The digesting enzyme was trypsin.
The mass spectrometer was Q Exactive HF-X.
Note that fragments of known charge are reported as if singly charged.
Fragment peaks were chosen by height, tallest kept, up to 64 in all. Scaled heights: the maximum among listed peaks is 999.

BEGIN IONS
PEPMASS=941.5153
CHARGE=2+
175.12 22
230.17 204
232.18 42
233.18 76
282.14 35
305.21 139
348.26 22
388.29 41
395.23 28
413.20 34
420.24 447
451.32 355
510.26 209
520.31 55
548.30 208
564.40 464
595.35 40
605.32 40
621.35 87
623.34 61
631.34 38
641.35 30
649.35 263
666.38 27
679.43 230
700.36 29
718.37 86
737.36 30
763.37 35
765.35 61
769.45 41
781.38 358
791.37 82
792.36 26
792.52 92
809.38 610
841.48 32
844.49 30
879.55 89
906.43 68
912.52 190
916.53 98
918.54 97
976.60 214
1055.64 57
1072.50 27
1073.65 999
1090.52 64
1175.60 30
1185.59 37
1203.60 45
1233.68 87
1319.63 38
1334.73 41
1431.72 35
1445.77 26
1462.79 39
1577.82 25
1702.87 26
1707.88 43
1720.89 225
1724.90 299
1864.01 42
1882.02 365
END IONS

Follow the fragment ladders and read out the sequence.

Precursor record: m/z 941.5153 | charge 2+ | neutral mass 1881.016 Da.

y series | from C-terminus | start H2O + H+ (19.018):
y1 451.32: +432.30 = K(+304.21)
y2 564.40: +113.08 = L/I
y3 679.43: +115.03 = D
y4 792.52: +113.09 = L/I
y5 879.55: +87.03 = S
y6 976.60: +97.05 = P
y7 1073.65: +97.05 = P
y8 1233.68: +160.03 = C(+57.02)
y9 1334.73: +101.05 = T
y10 1462.79: +128.06 = Q
From the final y ion to the whole peptide (MH+): 419.23 = D with the terminal +304.21

Take a proton (1.007) as the start and read the b series from the N-terminus:
b1 420.24: +419.23 = D with the terminal +304.21
b2 548.30: +128.06 = Q
b3 649.35: +101.05 = T
b4 809.38: +160.03 = C(+57.02)
b5 906.43: +97.05 = P
b7 1090.52: +184.09 = possibly P + S
b8 1203.60: +113.08 = L/I
b10 1431.72: +228.12 = possibly D + L/I, or E + V
Subtracting water and the last b ion from MH+: 432.29 = K(+304.21)

Matched to [TMTpro]-DQTC[Carbamidomethyl]PPSIDLK[TMTpro], 1881.016 Da calc. These steps cannot tell L from I.

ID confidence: 99%
Fragment annotation:
* 451.32 = y1
* 564.40 = y2
* 679.43 = y3
* 792.52 = y4
* 879.55 = y5
* 976.60 = y6
* 1073.65 = y7
* 1233.68 = y8
* 1334.73 = y9
* 1462.79 = y10
* 420.24 = b1
* 548.30 = b2
* 649.35 = b3
* 809.38 = b4
* 906.43 = b5
* 1090.52 = b7
* 1203.60 = b8
* 1431.72 = b10
* 1055.64 = y7-H2O
* 1445.77 = y10-NH3
* 631.34 = b3-H2O
* 791.37 = b4-H2O
* 792.36 = b4-NH3
* 1072.50 = b7-H2O
* 1185.59 = b8-H2O
* 520.31 = a2
* 621.35 = a3
* 781.38 = a4
* 1175.60 = a8
* 1882.02 = p
* 282.14 = int(PPS)
* 395.23 = int(PPSI)
* 413.20 = int(PSID)
* 510.26 = int(PPSID)
* 623.34 = int(PPSIDL)
* 305.21 = cleaved tag